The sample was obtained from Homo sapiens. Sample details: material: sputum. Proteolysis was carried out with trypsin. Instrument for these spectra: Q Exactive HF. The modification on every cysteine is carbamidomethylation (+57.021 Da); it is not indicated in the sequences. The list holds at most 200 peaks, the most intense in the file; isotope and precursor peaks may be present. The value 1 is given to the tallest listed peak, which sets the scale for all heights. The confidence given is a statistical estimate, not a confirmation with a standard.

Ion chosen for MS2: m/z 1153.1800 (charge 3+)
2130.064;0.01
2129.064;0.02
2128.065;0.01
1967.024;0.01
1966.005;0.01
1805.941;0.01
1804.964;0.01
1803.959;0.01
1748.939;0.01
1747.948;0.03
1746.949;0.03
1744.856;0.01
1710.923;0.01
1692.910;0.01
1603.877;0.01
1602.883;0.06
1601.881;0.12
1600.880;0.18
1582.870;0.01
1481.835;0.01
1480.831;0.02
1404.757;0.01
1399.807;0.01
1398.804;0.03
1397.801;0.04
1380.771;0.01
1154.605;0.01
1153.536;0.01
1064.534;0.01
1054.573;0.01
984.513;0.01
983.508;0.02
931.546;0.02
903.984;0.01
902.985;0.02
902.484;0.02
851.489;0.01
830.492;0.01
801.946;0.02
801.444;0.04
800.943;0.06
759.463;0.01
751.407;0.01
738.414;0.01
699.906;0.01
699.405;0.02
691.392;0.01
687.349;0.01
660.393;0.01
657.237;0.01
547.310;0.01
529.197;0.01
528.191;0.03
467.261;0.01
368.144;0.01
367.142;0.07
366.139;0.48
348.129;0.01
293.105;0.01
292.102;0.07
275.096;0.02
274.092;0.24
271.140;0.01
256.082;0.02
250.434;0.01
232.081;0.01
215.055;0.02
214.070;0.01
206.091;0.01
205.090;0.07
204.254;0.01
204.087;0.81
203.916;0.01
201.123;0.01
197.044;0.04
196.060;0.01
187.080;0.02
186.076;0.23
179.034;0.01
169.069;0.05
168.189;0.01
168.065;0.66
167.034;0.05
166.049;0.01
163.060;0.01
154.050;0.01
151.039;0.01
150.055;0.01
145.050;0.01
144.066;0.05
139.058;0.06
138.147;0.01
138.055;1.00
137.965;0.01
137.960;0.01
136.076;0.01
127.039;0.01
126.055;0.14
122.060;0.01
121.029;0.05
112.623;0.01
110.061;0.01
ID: no reliable match
Neutral mass: 3456.518 Da